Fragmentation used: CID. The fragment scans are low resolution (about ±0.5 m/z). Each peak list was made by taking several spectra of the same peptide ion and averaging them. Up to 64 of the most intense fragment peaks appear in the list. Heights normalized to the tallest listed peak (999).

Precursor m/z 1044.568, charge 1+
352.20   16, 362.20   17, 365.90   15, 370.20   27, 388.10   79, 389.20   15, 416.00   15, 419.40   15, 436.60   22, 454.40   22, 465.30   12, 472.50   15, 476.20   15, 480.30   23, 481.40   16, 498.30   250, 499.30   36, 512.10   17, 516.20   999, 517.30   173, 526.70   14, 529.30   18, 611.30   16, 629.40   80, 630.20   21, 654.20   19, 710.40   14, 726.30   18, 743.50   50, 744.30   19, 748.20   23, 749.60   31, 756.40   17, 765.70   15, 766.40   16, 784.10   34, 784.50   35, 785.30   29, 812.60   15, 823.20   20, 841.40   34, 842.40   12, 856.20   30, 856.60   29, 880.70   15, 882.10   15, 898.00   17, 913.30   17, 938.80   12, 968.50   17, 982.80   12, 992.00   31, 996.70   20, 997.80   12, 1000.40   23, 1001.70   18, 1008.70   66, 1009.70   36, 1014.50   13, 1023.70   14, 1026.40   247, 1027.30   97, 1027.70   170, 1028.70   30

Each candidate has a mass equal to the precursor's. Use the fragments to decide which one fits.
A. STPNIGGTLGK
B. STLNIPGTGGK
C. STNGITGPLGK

B fits best.

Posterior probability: 0.99
Matched peaks: y(6) (516.20) | y(7) +I (629.40) | y(6)-18 (498.30) | precursor-18 (1026.40) | y(6)-18 M+1 (499.30) | y(6) M+1 (517.30)